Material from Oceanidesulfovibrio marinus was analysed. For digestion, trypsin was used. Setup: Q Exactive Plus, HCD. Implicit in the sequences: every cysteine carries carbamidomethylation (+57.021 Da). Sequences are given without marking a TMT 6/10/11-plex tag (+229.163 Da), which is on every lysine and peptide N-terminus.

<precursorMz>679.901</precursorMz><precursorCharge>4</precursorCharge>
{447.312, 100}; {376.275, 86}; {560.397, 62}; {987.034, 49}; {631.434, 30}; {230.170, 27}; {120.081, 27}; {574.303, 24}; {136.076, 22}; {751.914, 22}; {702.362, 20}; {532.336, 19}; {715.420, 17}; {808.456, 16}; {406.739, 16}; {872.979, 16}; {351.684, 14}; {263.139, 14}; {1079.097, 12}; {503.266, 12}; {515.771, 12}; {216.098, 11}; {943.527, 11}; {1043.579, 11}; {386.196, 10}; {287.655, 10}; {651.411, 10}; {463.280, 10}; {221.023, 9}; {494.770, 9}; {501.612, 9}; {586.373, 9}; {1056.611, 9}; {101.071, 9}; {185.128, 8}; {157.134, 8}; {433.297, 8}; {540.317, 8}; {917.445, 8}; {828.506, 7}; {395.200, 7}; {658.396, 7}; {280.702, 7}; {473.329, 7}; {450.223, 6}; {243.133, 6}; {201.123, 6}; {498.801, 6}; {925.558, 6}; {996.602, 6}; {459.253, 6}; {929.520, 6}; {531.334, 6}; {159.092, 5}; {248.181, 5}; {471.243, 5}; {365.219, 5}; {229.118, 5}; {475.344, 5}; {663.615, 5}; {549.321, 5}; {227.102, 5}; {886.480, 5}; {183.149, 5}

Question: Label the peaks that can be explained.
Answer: 376.275 -> y1 +K, 447.312 -> y2 +A, 560.397 -> y3 +L, 280.702 -> y3^2+, 631.434 -> y4 +A, 503.266 -> b3 +DSA, 574.303 -> b4 +A, 702.362 -> b5 +Q, 917.445 -> b7 +SQ, 751.914 -> b10^2+ +LDK, 808.456 -> b11^2+ +L, 872.979 -> b12^2+ +E, 929.520 -> b13^2+ +L, 987.034 -> b14^2+ +D, 1043.579 -> b15^2+ +L, 1079.097 -> b16^2+ +A, 157.134 -> int LA-28, 185.128 -> int LA, 201.123 -> int LD-28, 216.098 -> int QS, 229.118 -> int LD, 243.133 -> int LE, 471.243 -> int LELD, 586.373 -> int LDK, 715.420 -> int DKLE, 101.071 -> immonium Q, 230.170 -> intact tag

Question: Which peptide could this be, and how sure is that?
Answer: DSAAQSQLDKLELDLALAK [very strong]

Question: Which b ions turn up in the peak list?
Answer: b3, b4, b5, b7, b10, b11, b12, b13, b14, b15 and b16.

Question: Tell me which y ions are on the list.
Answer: y1, y2, y3 and y4.